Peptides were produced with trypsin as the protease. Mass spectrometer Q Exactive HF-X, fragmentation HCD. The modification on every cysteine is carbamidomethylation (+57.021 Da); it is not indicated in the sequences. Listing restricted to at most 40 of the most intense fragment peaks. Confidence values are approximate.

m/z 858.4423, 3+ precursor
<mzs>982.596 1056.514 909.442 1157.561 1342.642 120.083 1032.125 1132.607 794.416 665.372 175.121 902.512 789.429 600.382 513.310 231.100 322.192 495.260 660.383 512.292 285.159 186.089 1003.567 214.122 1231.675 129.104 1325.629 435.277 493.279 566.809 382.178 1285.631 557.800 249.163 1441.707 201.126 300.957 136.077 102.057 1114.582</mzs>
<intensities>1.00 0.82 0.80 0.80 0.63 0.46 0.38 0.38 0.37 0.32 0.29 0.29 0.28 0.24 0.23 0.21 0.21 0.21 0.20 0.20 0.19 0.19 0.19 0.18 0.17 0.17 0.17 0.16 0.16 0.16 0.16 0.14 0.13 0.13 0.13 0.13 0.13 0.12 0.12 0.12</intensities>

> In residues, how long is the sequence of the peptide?
It contains 22 residues.

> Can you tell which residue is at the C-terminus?
The residue is arginine (R).

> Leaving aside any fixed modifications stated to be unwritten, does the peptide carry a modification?
Modifications to report: none.

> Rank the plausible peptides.
LGKDVFELTEVGQTFDETELFR [99%]

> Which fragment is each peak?
175.121,y1
322.192,y2
435.277,y3
665.372,y5
794.416,y6
909.442,y7
1056.514,y8
1157.561,y9
1285.631,y10
1342.642,y11
1441.707,y12
513.310,b5
660.383,b6
789.429,b7
902.512,b8
1003.567,b9
1132.607,b10
566.809,b10++
1231.675,b11
1325.629,y11-NH3
493.279,b9-H2O++
1114.582,b10-H2O
557.800,b10-H2O++
186.089,internal GQ
231.100,internal TE
285.159,internal VGQ
102.057,immonium E
120.083,immonium F

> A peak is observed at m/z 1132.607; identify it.
At m/z 1132.607: b10, corresponding to the first 10 residues (LGKDVFELTE), charge 1+.

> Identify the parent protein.
ABC transporter ATP-binding protein (BTBSAS_140015, A0A1D2LAS6, Brochothrix thermosphacta), residues 315 to 336.